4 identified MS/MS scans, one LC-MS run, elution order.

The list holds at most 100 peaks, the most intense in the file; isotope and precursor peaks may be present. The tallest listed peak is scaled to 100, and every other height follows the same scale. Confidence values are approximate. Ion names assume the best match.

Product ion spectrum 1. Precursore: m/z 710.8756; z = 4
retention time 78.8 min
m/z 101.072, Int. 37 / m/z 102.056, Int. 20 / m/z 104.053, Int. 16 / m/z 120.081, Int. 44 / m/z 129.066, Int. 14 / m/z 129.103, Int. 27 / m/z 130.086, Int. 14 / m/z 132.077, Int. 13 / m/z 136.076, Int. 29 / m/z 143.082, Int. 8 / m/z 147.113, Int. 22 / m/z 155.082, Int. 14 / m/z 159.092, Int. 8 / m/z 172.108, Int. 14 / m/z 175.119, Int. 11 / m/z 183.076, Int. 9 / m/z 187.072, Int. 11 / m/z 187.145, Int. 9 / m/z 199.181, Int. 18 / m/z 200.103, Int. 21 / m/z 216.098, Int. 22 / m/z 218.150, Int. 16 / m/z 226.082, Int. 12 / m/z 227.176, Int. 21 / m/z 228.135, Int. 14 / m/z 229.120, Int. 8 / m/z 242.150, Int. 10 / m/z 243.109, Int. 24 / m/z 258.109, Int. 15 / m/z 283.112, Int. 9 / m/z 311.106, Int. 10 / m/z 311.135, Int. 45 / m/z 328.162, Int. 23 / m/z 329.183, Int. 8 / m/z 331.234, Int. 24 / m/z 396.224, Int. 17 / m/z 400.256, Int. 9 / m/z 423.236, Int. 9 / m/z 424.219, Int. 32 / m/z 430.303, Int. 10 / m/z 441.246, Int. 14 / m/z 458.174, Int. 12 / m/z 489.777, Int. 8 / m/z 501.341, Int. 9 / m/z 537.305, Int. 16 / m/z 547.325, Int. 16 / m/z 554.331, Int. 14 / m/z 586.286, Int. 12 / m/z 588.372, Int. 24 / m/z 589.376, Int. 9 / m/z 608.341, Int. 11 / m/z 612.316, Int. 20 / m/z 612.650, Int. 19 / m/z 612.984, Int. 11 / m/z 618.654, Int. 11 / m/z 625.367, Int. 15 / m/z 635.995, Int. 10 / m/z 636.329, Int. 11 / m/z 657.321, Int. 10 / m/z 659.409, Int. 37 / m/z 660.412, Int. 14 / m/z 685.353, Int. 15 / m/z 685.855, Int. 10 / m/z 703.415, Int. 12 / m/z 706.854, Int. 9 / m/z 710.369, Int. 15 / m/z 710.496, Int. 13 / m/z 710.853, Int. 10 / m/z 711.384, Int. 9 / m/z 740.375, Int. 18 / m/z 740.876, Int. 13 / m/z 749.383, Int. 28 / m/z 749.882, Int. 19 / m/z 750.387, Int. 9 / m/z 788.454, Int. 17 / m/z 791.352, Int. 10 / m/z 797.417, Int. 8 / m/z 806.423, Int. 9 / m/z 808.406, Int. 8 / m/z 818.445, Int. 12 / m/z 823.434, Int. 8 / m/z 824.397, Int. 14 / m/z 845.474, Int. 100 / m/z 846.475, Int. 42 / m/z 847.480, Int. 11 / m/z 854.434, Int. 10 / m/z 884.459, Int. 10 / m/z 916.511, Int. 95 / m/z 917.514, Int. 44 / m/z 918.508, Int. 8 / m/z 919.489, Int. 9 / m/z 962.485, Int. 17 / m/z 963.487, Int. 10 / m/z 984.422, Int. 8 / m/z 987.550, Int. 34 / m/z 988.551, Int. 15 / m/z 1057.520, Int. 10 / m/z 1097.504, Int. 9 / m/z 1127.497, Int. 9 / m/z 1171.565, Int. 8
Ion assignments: 845.474 [y(9)], 916.511 [y(10)], 311.135 [b(3)-17], 917.514 [y(10) iso1], 846.475 [y(9) iso1], 659.409 [y(7)], 101.072 [a(1)], 987.550 [y(11)], 424.219 [b(4)-17], 749.383 [b(14)^2], 129.103 [y(1)-18], 243.109 [int(NQ)], 588.372 [y(6)], 331.234 [y(3)], 328.162 [b(3)], 147.113 [y(1)], 200.103 [b(2)], 227.176 [int(IL)], 102.056 [imm E], 612.316 [b(12)-17^2], 749.882 [b(14)^2 iso1], 740.375 [b(14)-18^2], 199.181 [int(IL-28)], 962.485 [b(18)^2], 788.454 [y(8)], 218.150 [y(2)], 537.305 [b(5)-17], 625.367 [b(6)], 988.551 [y(11) iso1], 685.353 [b(13)^2], 258.109 [int(EQ)], 172.108 [a(2)], 660.412 [y(7) iso1], 130.086 [y(1)-17], 441.246 [b(4)], 129.066 [int(AG)], 554.331 [b(5)], 228.135 [int(IN)], 740.876 [b(14)-18^2 iso1], 847.480 [y(9) iso2], 187.072 [int(GE)], 608.341 [b(6)-17], 430.303 [y(4)], 242.150 [int(QI)], 854.434 [b(16)-17^2], 685.855 [b(13)^2 iso1], 750.387 [b(14)^2 iso2], 501.341 [y(5)], 589.376 [y(6) iso1], 183.076 [b(2)-17], 823.434 [b(8)-18], 329.183 [int(AEK)], 797.417 [b(15)-17^2], 143.082 [int(AA)]
Top candidate: QAQILASEAEKAEQINQAAGEASAVLAK with an M+1 precursor
Confidence: good, 90%
Alternative assignments: nothing close
Mods: none; Source protein: Stomatin-like protein 2, mitochondrial (STOML2, Q9UJZ1); Stretches of unproven order: Q1-A2, S7-E13, I15-Q17

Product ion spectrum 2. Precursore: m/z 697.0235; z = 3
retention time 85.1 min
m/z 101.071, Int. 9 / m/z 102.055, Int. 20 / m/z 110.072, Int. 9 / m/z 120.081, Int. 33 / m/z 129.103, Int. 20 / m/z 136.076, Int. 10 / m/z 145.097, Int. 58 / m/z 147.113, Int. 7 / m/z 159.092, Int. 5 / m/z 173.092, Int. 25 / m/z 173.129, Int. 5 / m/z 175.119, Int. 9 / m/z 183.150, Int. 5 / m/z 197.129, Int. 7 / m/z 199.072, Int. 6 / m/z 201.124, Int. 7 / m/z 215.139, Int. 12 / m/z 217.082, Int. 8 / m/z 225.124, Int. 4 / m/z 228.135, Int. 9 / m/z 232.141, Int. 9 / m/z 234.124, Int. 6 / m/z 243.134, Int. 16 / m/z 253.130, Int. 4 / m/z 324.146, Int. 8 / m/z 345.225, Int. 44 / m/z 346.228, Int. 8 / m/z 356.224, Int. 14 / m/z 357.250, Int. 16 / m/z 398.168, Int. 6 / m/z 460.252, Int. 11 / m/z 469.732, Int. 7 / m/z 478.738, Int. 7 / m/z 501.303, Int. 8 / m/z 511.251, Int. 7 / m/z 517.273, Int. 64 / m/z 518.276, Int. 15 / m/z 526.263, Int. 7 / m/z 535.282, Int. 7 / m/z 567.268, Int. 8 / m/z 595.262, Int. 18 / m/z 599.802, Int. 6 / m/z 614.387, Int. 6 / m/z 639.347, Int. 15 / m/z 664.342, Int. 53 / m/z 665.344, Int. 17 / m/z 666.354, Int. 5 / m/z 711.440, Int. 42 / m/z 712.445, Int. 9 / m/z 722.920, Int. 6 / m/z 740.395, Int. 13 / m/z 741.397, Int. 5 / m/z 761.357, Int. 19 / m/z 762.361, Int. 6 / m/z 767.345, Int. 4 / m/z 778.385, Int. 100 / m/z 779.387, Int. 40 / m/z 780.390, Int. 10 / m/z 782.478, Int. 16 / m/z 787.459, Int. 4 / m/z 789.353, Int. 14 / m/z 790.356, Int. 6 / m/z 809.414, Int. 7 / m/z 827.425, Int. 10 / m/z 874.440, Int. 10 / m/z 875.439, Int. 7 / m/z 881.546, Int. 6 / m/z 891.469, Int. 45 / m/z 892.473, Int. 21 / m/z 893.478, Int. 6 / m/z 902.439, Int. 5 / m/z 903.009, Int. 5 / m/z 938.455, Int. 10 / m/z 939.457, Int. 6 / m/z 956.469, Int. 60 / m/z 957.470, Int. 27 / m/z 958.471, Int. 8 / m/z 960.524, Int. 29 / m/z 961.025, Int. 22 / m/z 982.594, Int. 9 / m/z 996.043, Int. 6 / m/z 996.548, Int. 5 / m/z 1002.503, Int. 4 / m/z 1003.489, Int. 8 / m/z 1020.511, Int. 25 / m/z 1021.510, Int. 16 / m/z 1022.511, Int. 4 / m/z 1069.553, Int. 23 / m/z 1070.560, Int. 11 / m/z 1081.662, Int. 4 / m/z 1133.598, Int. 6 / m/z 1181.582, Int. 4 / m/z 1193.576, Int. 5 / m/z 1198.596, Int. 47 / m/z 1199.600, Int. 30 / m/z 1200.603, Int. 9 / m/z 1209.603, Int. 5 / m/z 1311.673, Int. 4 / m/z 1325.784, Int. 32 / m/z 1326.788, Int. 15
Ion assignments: 778.385 [y(7)], 517.273 [y(5)], 956.469 [b(9)], 664.342 [y(6)], 1198.596 [b(11)], 891.469 [y(8)], 345.225 [y(3)], 779.387 [y(7) iso1], 120.081 [imm F], 1199.600 [b(11) iso1], 957.470 [b(9) iso1], 1020.511 [y(9)], 1069.553 [b(10)], 892.473 [y(8) iso1], 102.055 [imm E], 761.357 [y(7)-17], 665.344 [y(6) iso1], 243.134 [int(Q(deam)L)], 1021.510 [y(9) iso1], 518.276 [y(5) iso1], 639.347 [b(6)], 740.395 [b(7)], 215.139 [int(IT)], 1070.560 [b(10) iso1], 460.252 [y(4)], 827.425 [b(8)], 938.455 [b(9)-18], 874.440 [y(8)-17], 780.390 [y(7) iso2], 175.119 [y(1)], 228.135 [int(IN)], 232.141 [y(2)], 1200.603 [b(11) iso2], 217.082 [int(SQ(deam))], 1003.489 [y(9)-17], 346.228 [y(3) iso1], 958.471 [b(9) iso2], 526.263 [b(5)], 875.439 [y(8)-17 iso1], 478.738 [b(9)^2], 469.732 [b(9)-18^2], 197.129 [int(IT-18)], 511.251 [int(PANDI)], 809.414 [b(8)-18], 535.282 [b(10)^2], 939.457 [b(9)-18 iso1], 762.361 [y(7)-17 iso1], 398.168 [int(PAND)], 1133.598 [y(10)], 599.802 [b(11)^2], 199.072 [int(SQ(deam)-18)], 893.478 [y(8) iso2], 741.397 [b(7) iso1], 1022.511 [y(9) iso2], 1311.673 [b(12)], 1002.503 [y(9)-18]
Top candidate: KPANDITSQ(deam)LEINFGDLGR
Confidence: firm, 99%
Alternative assignments: nothing close
Mods: deamidation on Q9; Source protein: SERPINE1 mRNA-binding protein 1 (SERBP1, Q8NC51); Stretches of unproven order: K1-D5

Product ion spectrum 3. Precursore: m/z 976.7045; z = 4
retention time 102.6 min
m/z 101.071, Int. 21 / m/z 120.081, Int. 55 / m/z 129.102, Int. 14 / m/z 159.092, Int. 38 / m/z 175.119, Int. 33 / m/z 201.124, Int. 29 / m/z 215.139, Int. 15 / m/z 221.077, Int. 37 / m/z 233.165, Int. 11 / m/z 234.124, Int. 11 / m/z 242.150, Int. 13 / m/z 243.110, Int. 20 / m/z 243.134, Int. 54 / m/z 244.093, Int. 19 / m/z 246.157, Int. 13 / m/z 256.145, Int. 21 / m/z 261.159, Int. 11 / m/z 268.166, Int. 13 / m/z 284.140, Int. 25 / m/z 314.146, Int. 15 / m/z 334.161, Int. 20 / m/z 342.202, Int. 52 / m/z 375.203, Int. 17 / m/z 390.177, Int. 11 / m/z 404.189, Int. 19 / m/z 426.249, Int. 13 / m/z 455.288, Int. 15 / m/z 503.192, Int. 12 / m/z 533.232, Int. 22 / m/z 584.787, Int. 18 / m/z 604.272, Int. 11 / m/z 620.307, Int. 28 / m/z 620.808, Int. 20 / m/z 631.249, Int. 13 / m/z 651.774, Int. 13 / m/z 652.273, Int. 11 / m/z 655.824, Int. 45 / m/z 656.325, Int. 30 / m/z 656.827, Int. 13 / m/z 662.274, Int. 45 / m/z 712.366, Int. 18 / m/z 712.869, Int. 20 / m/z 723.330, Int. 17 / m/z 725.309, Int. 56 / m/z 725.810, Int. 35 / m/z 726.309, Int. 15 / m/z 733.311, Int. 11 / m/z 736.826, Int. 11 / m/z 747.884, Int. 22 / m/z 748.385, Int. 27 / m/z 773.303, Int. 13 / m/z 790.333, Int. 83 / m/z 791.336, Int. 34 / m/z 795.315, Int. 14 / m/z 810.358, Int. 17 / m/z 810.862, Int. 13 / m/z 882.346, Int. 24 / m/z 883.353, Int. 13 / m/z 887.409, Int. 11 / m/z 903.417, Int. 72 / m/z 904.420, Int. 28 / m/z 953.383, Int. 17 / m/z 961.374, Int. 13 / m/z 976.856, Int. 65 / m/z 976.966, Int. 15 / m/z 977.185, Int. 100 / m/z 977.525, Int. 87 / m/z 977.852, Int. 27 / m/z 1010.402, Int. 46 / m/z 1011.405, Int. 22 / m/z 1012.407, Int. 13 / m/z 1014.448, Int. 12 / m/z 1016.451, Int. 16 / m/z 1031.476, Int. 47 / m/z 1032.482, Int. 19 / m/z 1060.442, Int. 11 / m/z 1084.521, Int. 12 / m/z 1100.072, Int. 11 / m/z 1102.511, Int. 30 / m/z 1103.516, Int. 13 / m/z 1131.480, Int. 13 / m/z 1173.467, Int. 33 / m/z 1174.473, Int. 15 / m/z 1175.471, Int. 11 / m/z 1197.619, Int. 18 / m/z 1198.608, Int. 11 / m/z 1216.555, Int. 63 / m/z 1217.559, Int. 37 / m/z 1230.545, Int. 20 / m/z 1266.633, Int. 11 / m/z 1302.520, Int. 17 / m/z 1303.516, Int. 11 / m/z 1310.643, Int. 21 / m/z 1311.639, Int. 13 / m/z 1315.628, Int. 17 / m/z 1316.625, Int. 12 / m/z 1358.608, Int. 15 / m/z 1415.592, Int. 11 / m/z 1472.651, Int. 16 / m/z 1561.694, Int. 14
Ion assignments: 790.333 [y(6)], 903.417 [y(7)], 1216.555 [y(10)], 243.134 [b(2)], 342.202 [b(3)], 1031.476 [y(8)], 662.274 [y(5)], 159.092 [imm W], 1217.559 [y(10) iso1], 791.336 [y(6) iso1], 175.119 [y(1)], 1102.511 [y(9)], 904.420 [y(7) iso1], 533.232 [y(4)], 101.071 [imm Q], 1032.482 [y(8) iso1], 404.189 [y(3)], 1197.619 [b(11)], 1315.628 [y(11)], 215.139 [a(2)], 455.288 [b(4)], 314.146 [int(QGQ)], 1561.694 [y(13)], 1103.516 [y(9) iso1], 773.303 [y(6)-17], 1014.448 [y(8)-17], 503.192 [int(NC(cam)ID)], 1084.521 [b(10)], 1316.625 [y(11) iso1], 1266.633 [b(12)-18]
Top candidate: LEVLSQGQDNLSWNEIQNC(cam)IDMVNAQIQEENDR with an M+1 precursor
Confidence: good, 90%
Alternative assignments: nothing close
Mods: carbamidomethylation on C19; Source protein: Ras GTPase-activating-like protein IQGAP2 (IQGAP2, Q13576); Stretches of unproven order: L1-E2, S5-N10, S12-I20, D21-M22, N31-D32

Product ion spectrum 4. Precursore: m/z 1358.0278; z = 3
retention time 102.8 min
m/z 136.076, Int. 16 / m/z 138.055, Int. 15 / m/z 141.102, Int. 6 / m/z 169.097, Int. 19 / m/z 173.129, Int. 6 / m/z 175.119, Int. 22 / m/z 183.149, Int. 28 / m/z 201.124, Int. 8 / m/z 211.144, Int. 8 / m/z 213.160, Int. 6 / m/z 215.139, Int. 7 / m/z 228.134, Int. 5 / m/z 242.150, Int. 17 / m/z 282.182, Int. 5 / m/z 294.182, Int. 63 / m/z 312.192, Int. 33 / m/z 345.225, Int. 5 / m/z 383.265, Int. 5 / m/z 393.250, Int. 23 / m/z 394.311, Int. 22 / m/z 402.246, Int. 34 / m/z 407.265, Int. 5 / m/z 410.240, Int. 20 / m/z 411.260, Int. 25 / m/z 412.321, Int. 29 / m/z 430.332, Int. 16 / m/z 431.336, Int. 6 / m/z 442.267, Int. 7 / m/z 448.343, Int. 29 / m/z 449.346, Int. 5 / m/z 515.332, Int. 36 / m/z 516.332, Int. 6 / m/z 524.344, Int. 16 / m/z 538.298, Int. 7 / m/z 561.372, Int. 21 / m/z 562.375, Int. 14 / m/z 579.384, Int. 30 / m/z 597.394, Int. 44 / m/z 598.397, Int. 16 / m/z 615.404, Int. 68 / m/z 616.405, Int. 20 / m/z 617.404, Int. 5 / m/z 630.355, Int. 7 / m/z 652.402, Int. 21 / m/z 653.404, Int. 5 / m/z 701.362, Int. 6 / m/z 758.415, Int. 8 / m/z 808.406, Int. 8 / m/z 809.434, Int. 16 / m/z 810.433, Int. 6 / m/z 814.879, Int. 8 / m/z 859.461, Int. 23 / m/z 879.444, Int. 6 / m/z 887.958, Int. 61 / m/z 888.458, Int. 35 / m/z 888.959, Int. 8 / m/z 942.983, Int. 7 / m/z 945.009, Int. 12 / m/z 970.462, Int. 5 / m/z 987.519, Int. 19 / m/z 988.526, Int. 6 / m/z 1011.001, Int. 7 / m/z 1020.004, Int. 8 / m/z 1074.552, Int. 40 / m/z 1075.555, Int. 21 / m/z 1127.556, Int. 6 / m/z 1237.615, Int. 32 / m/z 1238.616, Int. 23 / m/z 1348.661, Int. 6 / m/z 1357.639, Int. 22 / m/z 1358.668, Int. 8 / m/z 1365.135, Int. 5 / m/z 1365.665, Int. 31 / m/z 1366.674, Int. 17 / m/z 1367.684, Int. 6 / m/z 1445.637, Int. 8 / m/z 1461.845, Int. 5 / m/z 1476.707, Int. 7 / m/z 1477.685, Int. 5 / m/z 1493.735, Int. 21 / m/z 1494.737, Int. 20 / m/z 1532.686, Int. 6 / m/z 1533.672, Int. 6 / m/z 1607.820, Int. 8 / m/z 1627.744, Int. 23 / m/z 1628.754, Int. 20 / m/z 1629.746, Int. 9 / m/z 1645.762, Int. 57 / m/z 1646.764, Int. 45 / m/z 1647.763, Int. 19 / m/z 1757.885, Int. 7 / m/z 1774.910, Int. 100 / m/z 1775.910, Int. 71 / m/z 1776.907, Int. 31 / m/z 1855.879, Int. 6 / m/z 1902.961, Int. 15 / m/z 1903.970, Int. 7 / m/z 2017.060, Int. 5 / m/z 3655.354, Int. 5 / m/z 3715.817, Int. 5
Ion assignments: 1774.910 [y(16)], 1775.910 [y(16) iso1], 294.182 [int(PIT-18)], 887.958 [y(16)^2], 1645.762 [b(15)], 1646.764 [b(15) iso1], 1074.552 [y(10)], 515.332 [y(5)], 888.458 [y(16)^2 iso1], 402.246 [y(4)], 312.192 [int(PIT)], 1237.615 [y(11)], 1365.665 [y(12)], 1776.907 [y(16) iso2], 183.149 [int(IP-28)], 411.260 [int(SIPI)], 1627.744 [b(15)-18], 1238.616 [y(11) iso1], 859.461 [y(8)], 175.119 [y(1)], 1075.555 [y(10) iso1], 652.402 [int(PITVLQ)], 1493.735 [y(13)], 1494.737 [y(13) iso1], 410.240 [int(LQPA)], 1628.754 [b(15)-18 iso1], 987.519 [y(9)], 1647.763 [b(15) iso2], 169.097 [int(PA)], 242.150 [int(LQ)], 1366.674 [y(12) iso1], 524.344 [int(PITVL)], 136.076 [imm Y], 1902.961 [y(17)], 1629.746 [b(15)-18 iso2], 1020.004 [b(19)-17^2], 814.879 [b(15)-17^2], 201.124 [int(SI)], 211.144 [int(IP)], 888.959 [y(16)^2 iso2], 758.415 [y(7)], 1445.637 [b(13)], 630.355 [y(6)], 942.983 [y(17)-18^2], 1476.707 [y(13)-17], 442.267 [int(TVLQ)], 538.298 [int(PALQQ)], 1757.885 [y(16)-17], 215.139 [int(IT)], 1903.970 [y(17) iso1], 173.129 [int(SI-28)], 701.362 [int(PALQQY)], 988.526 [y(9) iso1], 141.102 [int(PA-28)], 879.444 [y(16)-17^2], 1855.879 [b(17)], 516.332 [y(5) iso1], 1532.686 [b(14)], 213.160 [int(VL)], 1367.684 [y(12) iso2], 1348.661 [y(12)-17], 653.404 [int(PITVLQ) iso1], 970.462 [b(18)-17^2], 345.225 [y(3)], 228.134 [int(LN)], 282.182 [int(PAL)]
Top candidate: DNNTGATYPHLNFSIPITVLQPALQQYSQTQDLGGLR with an M+1 precursor
Confidence: good, 90%
Alternative assignments: nothing close
Mods: none; Source protein: Peroxisomal leader peptide-processing protease (TYSND1, Q2T9J0); Stretches of unproven order: D1-F13, P16-I17, T18-L20, P22-L24, G35-L36

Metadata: The origin of the sample is Homo sapiens. Sample details: material: kidney tissue; method: LC-MS/MS, Q Exactive HF. The sample was digested using trypsin. How were the ions fragmented? By HCD.